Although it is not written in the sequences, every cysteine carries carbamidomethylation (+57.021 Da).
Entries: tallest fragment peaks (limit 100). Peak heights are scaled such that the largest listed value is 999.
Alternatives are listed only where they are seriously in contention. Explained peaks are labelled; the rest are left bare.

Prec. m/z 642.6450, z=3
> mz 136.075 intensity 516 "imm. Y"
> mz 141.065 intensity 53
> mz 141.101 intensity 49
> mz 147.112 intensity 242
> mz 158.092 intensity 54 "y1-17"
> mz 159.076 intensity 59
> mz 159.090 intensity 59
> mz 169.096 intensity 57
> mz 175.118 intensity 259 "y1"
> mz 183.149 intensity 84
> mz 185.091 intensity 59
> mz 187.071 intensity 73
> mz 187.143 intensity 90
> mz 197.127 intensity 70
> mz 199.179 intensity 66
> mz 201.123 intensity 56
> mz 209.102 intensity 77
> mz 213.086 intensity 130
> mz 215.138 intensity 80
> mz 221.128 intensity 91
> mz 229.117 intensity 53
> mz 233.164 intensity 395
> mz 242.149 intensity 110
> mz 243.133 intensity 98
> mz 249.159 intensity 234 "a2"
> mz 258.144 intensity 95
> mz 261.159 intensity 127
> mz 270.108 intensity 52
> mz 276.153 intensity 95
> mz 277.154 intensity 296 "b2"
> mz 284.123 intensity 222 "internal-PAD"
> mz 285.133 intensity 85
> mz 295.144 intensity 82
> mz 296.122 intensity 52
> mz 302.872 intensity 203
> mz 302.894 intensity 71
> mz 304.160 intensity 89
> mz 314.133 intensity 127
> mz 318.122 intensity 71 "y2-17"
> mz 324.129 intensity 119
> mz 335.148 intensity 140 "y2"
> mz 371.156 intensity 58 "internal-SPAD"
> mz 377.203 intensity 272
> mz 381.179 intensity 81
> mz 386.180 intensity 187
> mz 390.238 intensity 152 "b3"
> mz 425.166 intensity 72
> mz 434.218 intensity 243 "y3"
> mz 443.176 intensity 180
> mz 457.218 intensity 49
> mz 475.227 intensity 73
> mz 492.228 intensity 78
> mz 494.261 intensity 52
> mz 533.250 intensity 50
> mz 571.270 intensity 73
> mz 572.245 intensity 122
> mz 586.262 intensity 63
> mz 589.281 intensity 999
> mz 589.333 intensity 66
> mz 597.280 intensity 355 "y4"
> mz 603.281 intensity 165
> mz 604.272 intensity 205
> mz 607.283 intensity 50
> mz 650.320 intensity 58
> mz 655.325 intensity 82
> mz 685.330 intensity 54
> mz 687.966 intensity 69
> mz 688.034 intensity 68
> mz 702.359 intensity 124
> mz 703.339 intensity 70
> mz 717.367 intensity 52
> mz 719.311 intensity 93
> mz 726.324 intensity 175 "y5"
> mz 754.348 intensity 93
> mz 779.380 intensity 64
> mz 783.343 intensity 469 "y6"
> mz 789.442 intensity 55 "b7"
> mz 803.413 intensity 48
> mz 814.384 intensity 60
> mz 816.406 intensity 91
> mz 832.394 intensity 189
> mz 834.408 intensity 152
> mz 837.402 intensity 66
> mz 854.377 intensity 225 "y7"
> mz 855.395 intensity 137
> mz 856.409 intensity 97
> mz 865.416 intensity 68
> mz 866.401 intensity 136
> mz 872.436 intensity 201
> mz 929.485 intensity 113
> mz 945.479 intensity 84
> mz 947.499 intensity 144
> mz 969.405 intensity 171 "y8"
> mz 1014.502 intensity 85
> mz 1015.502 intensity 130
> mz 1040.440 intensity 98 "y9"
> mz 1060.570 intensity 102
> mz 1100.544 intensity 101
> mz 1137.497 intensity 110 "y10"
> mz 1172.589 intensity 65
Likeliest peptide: LYILQASPADAGEYVCR, probability 90%
Chemical formula: C85H132N22O27S | Theoretical neutral mass: 1924.9353 Da | Matched intensity: 30% | Cleavages seen: 12 of 16 | From protein: Basement membrane-specific heparan sulfate proteoglycan core protein (Hspg2, E9PZ16) | Precursor neutral mass: 1924.913 Da | Residues the ladder does not order: L1-Y2, L4-S7

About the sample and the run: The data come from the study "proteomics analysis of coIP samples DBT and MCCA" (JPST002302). This one is from Mus musculus. Conditions of this sample: genotype: wild type; treatment: anti-MCCA antibody pull-down. Cleaved with trypsin. MS instrument: Q Exactive | fragmentation: HCD.